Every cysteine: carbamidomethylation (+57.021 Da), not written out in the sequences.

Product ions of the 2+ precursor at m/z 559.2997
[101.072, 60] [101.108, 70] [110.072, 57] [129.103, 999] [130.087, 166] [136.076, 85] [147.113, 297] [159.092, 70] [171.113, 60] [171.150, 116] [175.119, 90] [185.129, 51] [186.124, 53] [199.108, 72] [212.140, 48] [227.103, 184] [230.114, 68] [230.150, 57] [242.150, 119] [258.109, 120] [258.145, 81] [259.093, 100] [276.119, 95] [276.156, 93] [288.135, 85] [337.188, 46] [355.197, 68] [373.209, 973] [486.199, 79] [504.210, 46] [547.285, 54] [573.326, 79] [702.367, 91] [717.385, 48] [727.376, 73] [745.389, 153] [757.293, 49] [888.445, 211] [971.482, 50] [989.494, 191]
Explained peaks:
147.11 y1 +K
276.16 y2 +E
373.21 y3 +P
573.33 y5 +SI
702.37 y6 +E
888.45 y7 +W
989.49 y8 +T
230.15 b2 +KT
745.39 b6
971.48 b8 +PE
129.10 y1-H2O
130.09 y1-NH3
258.15 y2-H2O
355.20 y3-H2O
212.14 b2-H2O
727.38 b6-H2O
101.11 a1
199.11 int PE-CO
227.10 int PE
288.14 int TW
504.21 int TWES
159.09 Imm-W
Peptide call: KTWESIPEK (very strong, 99%)
Elemental formula: C51H80N12O16; Intensity explained: 75%; Backbone bonds with an ion: 7 of 8; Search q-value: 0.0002; Precursor neutral mass: 1116.585 Da

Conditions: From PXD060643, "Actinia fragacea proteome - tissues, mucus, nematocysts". The sample was sourced from Actinia fragacea. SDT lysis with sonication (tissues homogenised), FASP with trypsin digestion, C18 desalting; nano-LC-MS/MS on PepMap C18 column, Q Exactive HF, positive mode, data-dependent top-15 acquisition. Sample details: extract: SDT buffer protein extract, trypsin digest. The protease here was trypsin. The measurements used Q Exactive HF as the mass spectrometer and HCD for fragmentation.